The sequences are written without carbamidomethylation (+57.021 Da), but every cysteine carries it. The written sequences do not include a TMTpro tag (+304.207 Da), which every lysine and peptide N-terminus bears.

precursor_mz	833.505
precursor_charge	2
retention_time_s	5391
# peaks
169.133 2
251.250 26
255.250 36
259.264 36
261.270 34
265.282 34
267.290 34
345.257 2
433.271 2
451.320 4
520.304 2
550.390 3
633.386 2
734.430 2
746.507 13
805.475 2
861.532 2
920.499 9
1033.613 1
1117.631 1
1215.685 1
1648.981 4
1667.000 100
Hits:
#1 QSLTADPVVK 0.90
Calculated monoisotopic mass: 1664.9958 Da | Backbone bonds with an ion: 8 of 9 | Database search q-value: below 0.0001 | Observed mass: 1664.995 Da | Stretches of unproven order: P7-V8
Peak labels: 746.51 = y4, 920.50 = b6, 451.32 = y1, 550.39 = y2, 433.27 = b1, 734.43 = b4, 633.39 = b3, 861.53 = y5, 805.48 = b5, 520.30 = b2, 1215.69 = b9, 1033.61 = y7

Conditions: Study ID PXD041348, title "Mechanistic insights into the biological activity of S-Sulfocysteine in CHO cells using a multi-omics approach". This one is from Cricetulus griseus. Proteolysis was carried out with trypsin. Acquired on timsTOF Pro.